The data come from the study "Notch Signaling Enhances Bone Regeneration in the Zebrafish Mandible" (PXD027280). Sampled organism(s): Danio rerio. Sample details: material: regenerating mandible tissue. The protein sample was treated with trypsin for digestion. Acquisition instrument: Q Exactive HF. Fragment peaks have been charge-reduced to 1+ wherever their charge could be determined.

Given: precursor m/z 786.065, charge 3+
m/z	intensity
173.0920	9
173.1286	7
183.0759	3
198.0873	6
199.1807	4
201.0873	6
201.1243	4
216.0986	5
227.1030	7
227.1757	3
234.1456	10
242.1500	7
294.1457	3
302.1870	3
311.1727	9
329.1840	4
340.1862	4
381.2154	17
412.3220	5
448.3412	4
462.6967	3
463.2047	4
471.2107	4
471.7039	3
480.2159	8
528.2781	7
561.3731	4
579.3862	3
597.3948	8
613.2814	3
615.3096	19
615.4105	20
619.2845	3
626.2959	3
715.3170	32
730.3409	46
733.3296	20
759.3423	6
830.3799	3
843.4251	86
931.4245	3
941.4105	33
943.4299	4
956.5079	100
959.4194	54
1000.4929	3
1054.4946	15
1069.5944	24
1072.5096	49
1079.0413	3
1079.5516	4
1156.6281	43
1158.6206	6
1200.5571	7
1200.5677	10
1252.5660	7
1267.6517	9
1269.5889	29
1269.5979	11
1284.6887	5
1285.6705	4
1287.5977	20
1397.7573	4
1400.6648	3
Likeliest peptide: EAFDRNPELQSLLLDSFFSK
ID confidence: almost certain
Theoretical neutral mass: 2355.1747 Da
Bond coverage: 15 of 19
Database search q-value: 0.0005
Taxon: Danio rerio
Precursor neutral mass: 2355.173 Da
Order not shown by the fragments: E1-A2, F3-R5, S19-K20
Ions assigned: 234.15 = y2, 381.22 = y3, 528.28 = y4, 615.31 = y5, 730.34 = y6, 843.43 = y7, 956.51 = y8, 1069.59 = y9, 1156.63 = y10, 1284.69 = y11, 1397.76 = y12, 201.09 = b2, 619.28 = b5, 733.33 = b6, 830.38 = b7, 959.42 = b8, 480.22 = b8^2+, 1072.51 = b9, 1200.57 = b10, 1287.60 = b11, 1267.65 = y11-NH3, 183.08 = b2-H2O, 715.32 = b6-H2O, 941.41 = b8-H2O, 471.21 = b8-H2O^2+, 471.70 = b8-NH3^2+, 1054.49 = b9-H2O, 1269.59 = b11-H2O, 173.09 = a2, 931.42 = a8, 173.13 = int. SL-CO, 198.09 = int. QS-H2O, 199.18 = int. LL-CO, 201.12 = int. SL, 216.10 = int. QS, 227.10 = int. PE, 227.18 = int. LL, 242.15 = int. LQ, 311.17 = int. LQS-H2O, 329.18 = int. LQS, 340.19 = int. PEL